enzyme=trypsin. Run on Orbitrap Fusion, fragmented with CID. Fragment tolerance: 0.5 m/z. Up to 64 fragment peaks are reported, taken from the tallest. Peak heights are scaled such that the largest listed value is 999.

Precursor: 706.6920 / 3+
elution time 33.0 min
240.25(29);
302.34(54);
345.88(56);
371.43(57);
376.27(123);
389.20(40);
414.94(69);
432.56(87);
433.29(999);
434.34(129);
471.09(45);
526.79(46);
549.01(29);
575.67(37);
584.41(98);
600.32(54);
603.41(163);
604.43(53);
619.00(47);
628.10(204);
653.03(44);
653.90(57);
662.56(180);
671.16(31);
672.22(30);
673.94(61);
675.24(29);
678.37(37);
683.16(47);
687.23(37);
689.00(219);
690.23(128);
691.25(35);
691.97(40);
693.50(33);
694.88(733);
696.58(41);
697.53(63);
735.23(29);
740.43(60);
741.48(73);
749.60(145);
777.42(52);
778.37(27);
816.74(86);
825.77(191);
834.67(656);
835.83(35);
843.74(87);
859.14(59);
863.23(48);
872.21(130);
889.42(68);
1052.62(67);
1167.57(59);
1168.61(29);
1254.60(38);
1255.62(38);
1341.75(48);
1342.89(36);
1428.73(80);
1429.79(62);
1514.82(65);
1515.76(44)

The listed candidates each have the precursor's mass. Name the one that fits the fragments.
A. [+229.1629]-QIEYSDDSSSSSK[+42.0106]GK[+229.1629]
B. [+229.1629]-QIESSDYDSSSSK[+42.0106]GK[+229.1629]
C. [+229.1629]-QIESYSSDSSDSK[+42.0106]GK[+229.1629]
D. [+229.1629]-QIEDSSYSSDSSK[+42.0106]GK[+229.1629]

B, peptide [+229.1629]-QIESSDYDSSSSK[+42.0106]GK[+229.1629]. Looking at matched b and y ions, we get 19 for A, 21 for B, 13 for C and 17 for D.

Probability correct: 0.99
Assignments: y1 376.27, y2 433.29, y3 603.41, y3++ 302.34, y4++ 345.88, y5 777.42, y5++ 389.20, y6++ 432.56, b3 600.32, b4 687.23, b6 889.42, b7 1052.62, b7++ 526.79, b8 1167.57, b8++ 584.41, b9 1254.60, b9++ 628.10, b11 1428.73, b13++ 843.74, b10-H2O++ 662.56, b12-H2O++ 749.60, b13-H2O++ 834.67, b14++ or y14-H2O++ 872.21, y2 iso1 434.34, y3 iso1 604.43, y5 iso1 778.37, b8 iso1 1168.61, b11 iso1 1429.79